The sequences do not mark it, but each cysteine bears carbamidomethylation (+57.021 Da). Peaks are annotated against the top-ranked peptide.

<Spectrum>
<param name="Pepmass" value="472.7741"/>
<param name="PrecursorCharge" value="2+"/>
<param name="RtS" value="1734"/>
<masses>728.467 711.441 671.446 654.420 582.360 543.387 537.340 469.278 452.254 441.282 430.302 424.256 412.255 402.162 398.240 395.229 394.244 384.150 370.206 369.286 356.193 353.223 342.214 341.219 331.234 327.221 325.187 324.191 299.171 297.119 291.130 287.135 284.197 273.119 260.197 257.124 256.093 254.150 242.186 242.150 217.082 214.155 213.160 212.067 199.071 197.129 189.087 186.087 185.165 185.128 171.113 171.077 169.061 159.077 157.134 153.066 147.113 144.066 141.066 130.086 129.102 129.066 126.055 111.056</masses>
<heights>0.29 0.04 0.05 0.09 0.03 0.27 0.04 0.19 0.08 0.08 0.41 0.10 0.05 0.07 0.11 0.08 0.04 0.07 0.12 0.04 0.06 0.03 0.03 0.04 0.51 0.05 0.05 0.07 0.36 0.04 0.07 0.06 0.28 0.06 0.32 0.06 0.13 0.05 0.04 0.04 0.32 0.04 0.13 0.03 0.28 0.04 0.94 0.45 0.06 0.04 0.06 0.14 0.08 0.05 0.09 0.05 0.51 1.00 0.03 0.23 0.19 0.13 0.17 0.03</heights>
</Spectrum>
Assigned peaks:
| m/z | ion |
|---|---|
| 147.113 | y1 +K |
| 260.197 | y2 +I |
| 331.234 | y3 +A |
| 430.302 | y4 +V |
| 543.387 | y5 +I |
| 671.446 | y6 +Q |
| 728.467 | y7 +G |
| 217.082 | b2 +DT |
| 402.162 | b4 +GQ |
| 129.102 | y1-18 |
| 130.086 | y1-17 |
| 242.186 | y2-18 |
| 654.420 | y6-17 |
| 711.441 | y7-17 |
| 199.071 | b2-18 |
| 256.093 | b3-18 |
| 384.150 | b4-18 |
| 189.087 | a2 |
| 141.066 | internal TG-18 |
| 157.134 | internal AI-28 |
| 159.077 | internal TG |
| 171.113 | internal VA |
| 185.128 | internal AI |
| 185.165 | internal IV-28 |
| 186.087 | internal GQ |
| 213.160 | internal IV |
| 214.155 | internal QI-28 |
| 242.150 | internal QI |
| 284.197 | internal IVA |
| 287.135 | internal TGQ |
| 299.171 | internal GQI |
| 341.219 | internal QIV |
| 398.240 | internal GQIV |
| 412.255 | internal QIVA |
Rank 1: DTGQIVAIK
P(correct): 0.99
Modifications: none; Elemental formula: C41H73N11O14; Calculated mass: 943.5338 Da; Intensity explained: 69%; Backbone bonds with an ion: 7 of 8; Precursor neutral mass: 943.534 Da

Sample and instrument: Conditions of this sample: run type: standard. Note that fragmentation was by HCD. No biological sample was used; the peptides were synthesised.